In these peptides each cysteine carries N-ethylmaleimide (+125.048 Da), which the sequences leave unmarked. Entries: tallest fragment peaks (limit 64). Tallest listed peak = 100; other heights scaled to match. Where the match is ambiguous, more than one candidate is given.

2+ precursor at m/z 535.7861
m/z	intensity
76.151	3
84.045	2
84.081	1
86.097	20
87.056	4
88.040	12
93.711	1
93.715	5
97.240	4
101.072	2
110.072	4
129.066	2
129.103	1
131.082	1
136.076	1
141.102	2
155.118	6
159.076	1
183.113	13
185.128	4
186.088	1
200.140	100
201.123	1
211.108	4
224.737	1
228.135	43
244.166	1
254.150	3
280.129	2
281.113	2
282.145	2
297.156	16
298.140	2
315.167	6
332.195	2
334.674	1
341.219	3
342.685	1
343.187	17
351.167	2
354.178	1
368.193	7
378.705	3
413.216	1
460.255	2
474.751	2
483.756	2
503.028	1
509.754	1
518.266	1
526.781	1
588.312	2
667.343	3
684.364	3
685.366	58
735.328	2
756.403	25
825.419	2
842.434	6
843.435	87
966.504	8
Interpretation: NLSAPQQFR[+10.0083], probability 0.99
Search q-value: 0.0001; Neutral mass: 1069.558 Da; Order not shown by the fragments: N1-L2
Interpreted peaks:
| m/z | ion |
|---|---|
| 84.045 | imm(Q-NH3) |
| 86.097 | imm(L/I) |
| 87.056 | a1 |
| 101.072 | imm(Q) |
| 131.082 | int SA-CO |
| 159.076 | int SA |
| 183.113 | int LS-H2O |
| 185.128 | y1 |
| 200.140 | a2 |
| 201.123 | int LS |
| 211.108 | b2-NH3 |
| 228.135 | b2 |
| 297.156 | b3-H2O |
| 298.140 | b3-NH3 |
| 315.167 | b3 |
| 332.195 | y2 |
| 334.674 | y5-NH3++ |
| 343.187 | y5++ |
| 354.178 | int PQQ |
| 368.193 | b4-H2O |
| 378.705 | y6++ |
| 413.216 | y7-H2O++ |
| 460.255 | y3 |
| 526.781 | precursor-H2O++ |
| 588.312 | y4 |
| 685.366 | y5 |
| 756.403 | y6 |
| 825.419 | y7-H2O |
| 843.435 | y7 |

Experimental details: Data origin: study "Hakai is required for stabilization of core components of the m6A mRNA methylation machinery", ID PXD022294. Source species: Drosophila melanogaster. Sample conditions: strain: S2R+; material: cells; silac mix: Hakai knockdown (heavy) vs lacZ control knockdown (light), forward. Digestion: trypsin. Acquired on Q Exactive Plus with HCD.